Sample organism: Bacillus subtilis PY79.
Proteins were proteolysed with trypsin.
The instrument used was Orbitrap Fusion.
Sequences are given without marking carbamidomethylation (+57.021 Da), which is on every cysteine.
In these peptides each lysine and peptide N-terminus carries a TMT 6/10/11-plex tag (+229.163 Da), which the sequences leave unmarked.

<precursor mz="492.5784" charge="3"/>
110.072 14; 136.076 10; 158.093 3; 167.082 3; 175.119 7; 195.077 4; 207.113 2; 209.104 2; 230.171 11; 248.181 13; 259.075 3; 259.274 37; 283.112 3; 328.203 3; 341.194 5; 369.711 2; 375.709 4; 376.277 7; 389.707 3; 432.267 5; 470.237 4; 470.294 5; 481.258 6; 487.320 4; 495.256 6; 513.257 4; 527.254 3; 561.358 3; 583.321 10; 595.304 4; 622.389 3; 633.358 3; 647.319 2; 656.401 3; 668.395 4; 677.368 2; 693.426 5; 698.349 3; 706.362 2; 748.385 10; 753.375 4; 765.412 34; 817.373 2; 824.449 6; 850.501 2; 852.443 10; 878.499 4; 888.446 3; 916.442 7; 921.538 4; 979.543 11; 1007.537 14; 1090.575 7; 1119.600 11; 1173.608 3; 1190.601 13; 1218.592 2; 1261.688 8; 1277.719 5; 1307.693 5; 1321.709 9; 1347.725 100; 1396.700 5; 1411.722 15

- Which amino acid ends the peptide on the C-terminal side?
  That is arginine (R).

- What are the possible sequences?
  TRYDLEM[+15.9949]M[+15.9949]R (confidence 99%)

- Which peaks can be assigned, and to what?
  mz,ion
175.12,y1
487.32,b2
765.41,b4
878.50,b5
1007.54,b6
158.09,y1-NH3
647.32,y5-CH4SO
470.29,b2-NH3
633.36,b3-NH3
748.39,b4-NH3
1090.58,b7-CH4SO
622.39,a3
850.50,a5
979.54,a6
136.08,imm(Y)
230.17,intact tag